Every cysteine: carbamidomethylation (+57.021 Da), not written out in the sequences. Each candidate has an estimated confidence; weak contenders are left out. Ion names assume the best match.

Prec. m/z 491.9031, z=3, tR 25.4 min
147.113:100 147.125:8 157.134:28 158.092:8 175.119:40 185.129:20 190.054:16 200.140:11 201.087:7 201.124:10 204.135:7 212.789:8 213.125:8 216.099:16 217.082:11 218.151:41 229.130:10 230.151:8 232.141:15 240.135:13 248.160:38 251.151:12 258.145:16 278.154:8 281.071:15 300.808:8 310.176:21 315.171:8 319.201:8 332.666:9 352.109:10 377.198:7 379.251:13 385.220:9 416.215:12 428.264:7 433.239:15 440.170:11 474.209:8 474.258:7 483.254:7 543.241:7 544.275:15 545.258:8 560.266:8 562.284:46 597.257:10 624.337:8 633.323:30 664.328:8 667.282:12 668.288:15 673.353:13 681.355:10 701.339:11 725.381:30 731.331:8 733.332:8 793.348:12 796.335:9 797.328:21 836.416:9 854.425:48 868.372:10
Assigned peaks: y1 (147.113); y2 (218.151); y3 (319.201); y4 (433.239); y5 (562.284); y6 (633.323); y7 (793.348); b3 (379.251); b6 (681.355); y2-H2O (200.140); y2-NH3 (201.124); y4-NH3 (416.215); y5-H2O (544.275); y5-NH3 (545.258); b6-NH3 (664.328); b6-NH3²⁺ (332.666); HMGN internal (440.170)
Call: KIHMGNCAENTAK
Assignment confidence: very strong
Lower-ranked matches: nothing close
Modified residues: only the fixed ones
Chemical formula: C59H100N20O20S2
Calculated monoisotopic mass: 1472.6864 Da
Precursor mass error: +0.7 ppm
Explained intensity: 36%
Bond coverage: 8 of 12
Protein: Acetyl-CoA acetyltransferase, mitochondrial (Acat1, P17764)
Species: Rattus norvegicus
Observed mass: 1472.687 Da
Termini: one end was not made by the enzyme
Residues the ladder does not order: K1-H3, M4-N6

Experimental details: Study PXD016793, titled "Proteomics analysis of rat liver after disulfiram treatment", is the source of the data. The sample is from Rattus norvegicus. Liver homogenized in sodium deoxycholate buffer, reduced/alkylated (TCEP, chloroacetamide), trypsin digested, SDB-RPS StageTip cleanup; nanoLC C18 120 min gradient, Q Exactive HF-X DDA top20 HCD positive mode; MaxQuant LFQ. Experimental condition: strain: Sprague-Dawley; material: liver; treatment: none (standard diet alone); dose: 0 mg/kg body weight; medium: standard diet; time: 12 weeks. Digestion was done with trypsin. Acquired with HCD fragmentation.